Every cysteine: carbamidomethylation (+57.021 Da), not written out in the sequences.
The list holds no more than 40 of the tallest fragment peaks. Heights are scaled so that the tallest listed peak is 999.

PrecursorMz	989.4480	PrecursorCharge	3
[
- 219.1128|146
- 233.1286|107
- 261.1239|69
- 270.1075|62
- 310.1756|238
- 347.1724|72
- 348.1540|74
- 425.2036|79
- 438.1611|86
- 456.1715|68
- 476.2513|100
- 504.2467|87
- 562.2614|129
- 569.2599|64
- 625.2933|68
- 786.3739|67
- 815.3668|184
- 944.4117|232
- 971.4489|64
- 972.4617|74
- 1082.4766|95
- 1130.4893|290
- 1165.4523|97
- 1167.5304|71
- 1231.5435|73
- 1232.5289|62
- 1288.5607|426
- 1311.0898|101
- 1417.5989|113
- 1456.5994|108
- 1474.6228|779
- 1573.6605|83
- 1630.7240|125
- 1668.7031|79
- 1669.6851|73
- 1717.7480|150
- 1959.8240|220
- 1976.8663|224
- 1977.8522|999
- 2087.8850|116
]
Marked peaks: 219.1128 b2, 233.1286 internal PY-CO, 261.1239 internal PY, 310.1756 y2, 347.1724 b3, 348.1540 internal PYS, 425.2036 y3, 504.2467 internal PYSGV, 562.2614 y4, 786.3739 b8-H2O, 815.3668 y7, 944.4117 y8, 971.4489 b10-H2O, 1130.4893 y9, 1231.5435 y10, 1288.5607 y11, 1417.5989 y12, 1456.5994 y13-H2O, 1474.6228 y13, 1630.7240 y15, 1717.7480 y16, 1977.8522 y18
Plausible peptides:
  AFQGTEGLGQPYSGVGEGTWEN[Ammonia-loss]GVHDYK, 70%
  anything else, 30%
Observed mass: 2965.322 Da

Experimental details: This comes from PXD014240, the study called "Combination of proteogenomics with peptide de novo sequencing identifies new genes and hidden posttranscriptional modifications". The sample was sourced from Sordaria macrospora. Recorded for this sample: strain: R19027 (wild type); genotype: wild type; genome: PRJNA391581; material: mycelium; time: 7 days; medium: BMM liquid medium; method: trypsin digestion, pH 8. The protease here was trypsin.